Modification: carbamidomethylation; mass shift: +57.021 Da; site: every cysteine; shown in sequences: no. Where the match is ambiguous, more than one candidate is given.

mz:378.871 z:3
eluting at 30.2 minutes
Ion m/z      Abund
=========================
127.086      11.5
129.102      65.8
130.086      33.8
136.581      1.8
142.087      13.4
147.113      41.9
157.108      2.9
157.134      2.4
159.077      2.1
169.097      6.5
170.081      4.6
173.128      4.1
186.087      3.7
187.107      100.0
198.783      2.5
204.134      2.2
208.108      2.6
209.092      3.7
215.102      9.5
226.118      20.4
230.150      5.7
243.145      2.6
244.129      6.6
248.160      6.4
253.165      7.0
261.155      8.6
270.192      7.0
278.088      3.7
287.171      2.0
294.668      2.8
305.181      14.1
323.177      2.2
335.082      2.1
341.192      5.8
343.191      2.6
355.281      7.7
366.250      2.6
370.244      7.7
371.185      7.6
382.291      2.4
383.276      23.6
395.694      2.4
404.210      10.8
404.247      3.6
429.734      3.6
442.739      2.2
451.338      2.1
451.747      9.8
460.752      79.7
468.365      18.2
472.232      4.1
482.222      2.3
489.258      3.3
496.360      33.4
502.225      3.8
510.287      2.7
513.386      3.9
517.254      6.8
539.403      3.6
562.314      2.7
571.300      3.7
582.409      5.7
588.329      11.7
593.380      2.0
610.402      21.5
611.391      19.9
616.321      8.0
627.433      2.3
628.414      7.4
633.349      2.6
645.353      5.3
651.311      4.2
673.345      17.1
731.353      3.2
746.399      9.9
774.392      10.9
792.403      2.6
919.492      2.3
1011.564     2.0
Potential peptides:
* DVIRSCVGTK (confidence 0.99)
Modified residues: only the fixed ones
Formula: C46H83N15O16S
Calculated mass: 1133.5863 Da
Share of listed intensity explained: 51%
Protein's organism: Trichoplusia ni
Assignments: y1-H2O 129.102; y1-NH3 130.086; y1 147.113; internal-GT 159.077; a2 187.107; b2 215.102; y2-H2O 230.150; y2 248.160; internal-IR 270.192; y3-H2O 287.171; y3 305.181; y7-NH3++ 395.694; y7++ 404.210; y4 404.247; y8-H2O++ 451.747; y8++ 460.752; y9++ 510.287; internal-IRSC 517.254; y6 651.311; b6 731.353

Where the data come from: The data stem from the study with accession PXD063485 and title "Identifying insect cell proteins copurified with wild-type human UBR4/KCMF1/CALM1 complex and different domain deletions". Sample organism: Trichoplusia ni. Recorded for this sample: strain: High Five cells; material: purified recombinant human UBR4/KCMF1/CALM1 complex with copurified insect proteins; extract: HisTrap affinity and size-exclusion purification. Peptides were generated by digestion with trypsin. Note that the data were acquired on Orbitrap Exploris 480 with HCD fragmentation.